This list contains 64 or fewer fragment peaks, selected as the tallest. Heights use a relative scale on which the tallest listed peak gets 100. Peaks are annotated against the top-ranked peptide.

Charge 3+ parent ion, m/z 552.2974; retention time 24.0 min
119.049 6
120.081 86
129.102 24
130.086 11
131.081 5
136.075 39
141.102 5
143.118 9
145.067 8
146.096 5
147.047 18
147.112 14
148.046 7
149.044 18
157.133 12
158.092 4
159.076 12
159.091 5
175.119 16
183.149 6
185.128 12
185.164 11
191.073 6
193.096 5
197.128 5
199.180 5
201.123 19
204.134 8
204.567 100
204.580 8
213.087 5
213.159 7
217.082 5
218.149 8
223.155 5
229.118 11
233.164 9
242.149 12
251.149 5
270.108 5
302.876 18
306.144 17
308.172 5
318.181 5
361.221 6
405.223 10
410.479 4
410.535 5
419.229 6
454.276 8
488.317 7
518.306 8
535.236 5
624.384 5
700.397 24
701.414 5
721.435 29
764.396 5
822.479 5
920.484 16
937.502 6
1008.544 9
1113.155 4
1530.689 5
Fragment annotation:
- Imm-F, 120.081
- y1-H2O, 129.102
- y1-NH3, 130.086
- a2, 131.081
- y1, 147.112
- b2, 159.076
- y2, 204.134
- b3, 306.144
- int GIH, 308.172
- int GFI, 318.181
- y7^2+, 361.221
- int PGIH, 405.223
- b4, 419.229
- y4, 454.276
- int PGIHI, 518.306
- y6, 624.384
- y7, 721.435
- y8, 822.479
- y9-NH3, 920.484
- y9, 937.502
- y10, 1008.544
Possible sequences:
- TGFIVEADTPGIHIGK, probability 0.99
PTMs: none
Molecular formula: C75H119N19O23
Monoisotopic mass: 1653.8726 Da
Mass error: -1.4 ppm
Share of listed intensity explained: 38%
From protein: Medium-chain specific acyl-CoA dehydrogenase, mitochondrial (Acadm, P45952)
Protein positions: 220-235
Specificity: one end was not made by the enzyme
Residues whose order the peaks leave open: T1-G2, V5-E6, G11-I12, H13-I14

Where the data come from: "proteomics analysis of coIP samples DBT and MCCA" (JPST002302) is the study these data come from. Taxon: Mus musculus. Conditions of this sample: treatment: anti-MCCA antibody pull-down. Proteins were cut into peptides with trypsin. Instrument = Q Exactive; fragmentation = HCD.